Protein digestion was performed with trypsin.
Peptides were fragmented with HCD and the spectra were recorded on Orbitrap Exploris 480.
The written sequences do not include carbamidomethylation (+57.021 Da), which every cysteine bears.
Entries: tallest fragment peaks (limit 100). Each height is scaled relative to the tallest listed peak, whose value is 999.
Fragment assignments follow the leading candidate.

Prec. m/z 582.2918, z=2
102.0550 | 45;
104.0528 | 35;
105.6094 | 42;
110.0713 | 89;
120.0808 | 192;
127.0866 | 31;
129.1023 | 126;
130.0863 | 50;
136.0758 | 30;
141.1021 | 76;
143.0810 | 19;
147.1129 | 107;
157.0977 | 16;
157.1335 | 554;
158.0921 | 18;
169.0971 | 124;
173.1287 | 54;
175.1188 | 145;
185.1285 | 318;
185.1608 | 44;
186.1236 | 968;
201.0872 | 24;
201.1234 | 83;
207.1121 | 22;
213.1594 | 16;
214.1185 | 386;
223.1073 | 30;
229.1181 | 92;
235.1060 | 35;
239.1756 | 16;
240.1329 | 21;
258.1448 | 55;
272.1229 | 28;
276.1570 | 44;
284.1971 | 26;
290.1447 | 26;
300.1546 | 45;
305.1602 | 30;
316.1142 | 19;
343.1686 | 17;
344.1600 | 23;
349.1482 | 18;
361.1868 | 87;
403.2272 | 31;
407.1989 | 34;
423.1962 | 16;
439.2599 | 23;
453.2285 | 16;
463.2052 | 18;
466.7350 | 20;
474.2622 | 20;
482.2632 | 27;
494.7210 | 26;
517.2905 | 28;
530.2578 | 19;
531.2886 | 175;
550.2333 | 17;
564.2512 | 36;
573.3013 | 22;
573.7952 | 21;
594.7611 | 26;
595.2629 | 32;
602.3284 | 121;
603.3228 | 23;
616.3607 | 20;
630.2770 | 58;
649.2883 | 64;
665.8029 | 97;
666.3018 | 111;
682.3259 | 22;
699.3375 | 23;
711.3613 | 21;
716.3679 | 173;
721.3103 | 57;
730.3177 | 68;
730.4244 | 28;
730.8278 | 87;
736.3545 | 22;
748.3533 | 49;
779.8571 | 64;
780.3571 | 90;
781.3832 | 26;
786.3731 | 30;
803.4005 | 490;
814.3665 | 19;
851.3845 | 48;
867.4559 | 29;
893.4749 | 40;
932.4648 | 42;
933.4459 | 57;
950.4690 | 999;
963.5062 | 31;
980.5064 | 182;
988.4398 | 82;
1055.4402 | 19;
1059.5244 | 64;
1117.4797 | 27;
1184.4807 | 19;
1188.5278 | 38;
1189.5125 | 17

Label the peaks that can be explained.
175.1188 (y1) | 290.1447 (y2) | 403.2272 (y3) | 474.2622 (y4) | 531.2886 (y5) | 602.3284 (y6) | 716.3679 (y7) | 803.4005 (y8) | 950.4690 (y9) | 214.1185 (b2) | 361.1868 (b3) | 158.0921 (y1-NH3) | 699.3375 (y7-NH3) | 786.3731 (y8-NH3) | 932.4648 (y9-H2O) | 933.4459 (y9-NH3) | 466.7350 (y9-H2O 2+) | 344.1600 (b3-NH3) | 186.1236 (a2) | 201.1234 (internal LD-CO) | 207.1121 (internal FS-CO) | 229.1181 (internal LD) | 235.1060 (internal FS) | 300.1546 (internal ALD) | 349.1482 (internal FSN) | 120.0808 (F immonium)

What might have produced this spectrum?
NVFSNAGALDR - 99%
Further peaks fit a co-eluting peptide: ALVEAAAEHDESLMEK [z=3] - 147.1129 (y1) | 185.1285 (b2) | 276.1570 (y2) | 284.1971 (b3) | 407.1989 (y3) | 736.3545 (y6) | 851.3845 (y7) | 988.4398 (y8) | 1117.4797 (y9)